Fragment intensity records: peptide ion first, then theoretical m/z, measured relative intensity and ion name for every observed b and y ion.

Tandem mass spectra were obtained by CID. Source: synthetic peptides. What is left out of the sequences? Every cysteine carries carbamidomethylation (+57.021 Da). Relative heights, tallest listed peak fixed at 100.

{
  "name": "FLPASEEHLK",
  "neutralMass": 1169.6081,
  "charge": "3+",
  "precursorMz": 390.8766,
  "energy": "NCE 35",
  "peakList": [[261.16, 13, "b2"], [456.22, 100, "b8^2+"]]
}

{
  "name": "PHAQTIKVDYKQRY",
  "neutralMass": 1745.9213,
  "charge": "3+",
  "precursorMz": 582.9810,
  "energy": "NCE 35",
  "peakList": [[182.08, 1, "y1"], [217.61, 2, "b4^2+"], [235.12, 20, "b2"], [297.67, 2, "y4^2+"], [306.16, 1, "b3"], [338.18, 1, "y2"], [379.20, 22, "y5^2+"], [434.21, 2, "b4"], [436.72, 3, "y6^2+"], [438.26, 3, "b8^2+"], [466.24, 11, "y3"], [486.25, 11, "y7^2+"], [495.77, 8, "b9^2+"], [535.26, 2, "b5"], [594.34, 6, "y4"], [606.84, 2, "y9^2+"], [641.35, 6, "b11^2+"], [648.35, 7, "b6"], [657.36, 10, "y10^2+"], [721.39, 9, "y11^2+"], [756.91, 78, "y12^2+"], [757.40, 100, "y5"], [776.44, 2, "b7"], [783.43, 5, "b13^2+"], [825.44, 15, "y13^2+"], [872.43, 11, "y6"], [971.49, 6, "y7"], [990.54, 8, "b9"], [1099.59, 2, "y8"]]
}

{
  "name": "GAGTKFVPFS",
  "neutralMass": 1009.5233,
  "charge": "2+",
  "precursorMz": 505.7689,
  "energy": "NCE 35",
  "peakList": [[253.12, 2, "y2"], [287.14, 2, "b4"], [350.17, 87, "y3"], [379.71, 35, "b8^2+"], [413.23, 1, "y7^2+"], [415.23, 2, "b5"], [441.74, 7, "y8^2+"], [449.24, 13, "y4"], [453.25, 42, "b9^2+"], [477.26, 32, "y9^2+"], [562.30, 3, "b6"], [596.31, 2, "y5"], [661.37, 100, "b7"], [724.40, 3, "y6"], [758.42, 4, "b8"], [825.45, 1, "y7"], [882.47, 6, "y8"], [905.49, 14, "b9"]]
}

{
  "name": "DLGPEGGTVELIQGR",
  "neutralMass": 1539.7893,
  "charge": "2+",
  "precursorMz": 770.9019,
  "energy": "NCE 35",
  "peakList": [[232.14, 5, "y2"], [360.20, 27, "y3"], [473.28, 26, "y4"], [512.24, 7, "b5"], [569.26, 7, "b6"], [579.81, 3, "y11^2+"], [586.37, 19, "y5"], [626.28, 4, "b7"], [628.34, 61, "y12^2+"], [656.85, 100, "y13^2+"], [713.39, 6, "y14^2+"], [715.41, 38, "y6"], [727.33, 10, "b8"], [814.48, 24, "y7"], [826.39, 10, "b9"], [915.53, 13, "y8"], [955.44, 10, "b10"], [972.55, 24, "y9"], [1029.57, 35, "y10"], [1068.52, 13, "b11"], [1158.61, 4, "y11"], [1181.60, 18, "b12"], [1255.66, 4, "y12"], [1309.66, 10, "b13"], [1312.69, 4, "y13"], [1366.68, 1, "b14"]]
}

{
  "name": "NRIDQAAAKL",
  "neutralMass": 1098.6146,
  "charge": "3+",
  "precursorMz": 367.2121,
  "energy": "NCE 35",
  "peakList": [[132.10, 5, "y1"], [201.64, 7, "y4^2+"], [237.16, 8, "y5^2+"], [250.13, 3, "b4^2+"], [271.15, 8, "b2"], [301.19, 100, "y6^2+"], [314.16, 36, "b5^2+"], [331.23, 20, "y3"], [349.68, 77, "b6^2+"], [358.70, 51, "y7^2+"], [384.24, 4, "b3"], [385.20, 22, "b7^2+"], [402.27, 67, "y4"], [415.24, 5, "y8^2+"], [420.72, 1, "b8^2+"], [473.31, 31, "y5"], [484.77, 9, "b9^2+"], [493.29, 3, "y9^2+"], [499.26, 5, "b4"], [601.37, 1, "y6"], [627.32, 10, "b5"], [698.36, 4, "b6"]]
}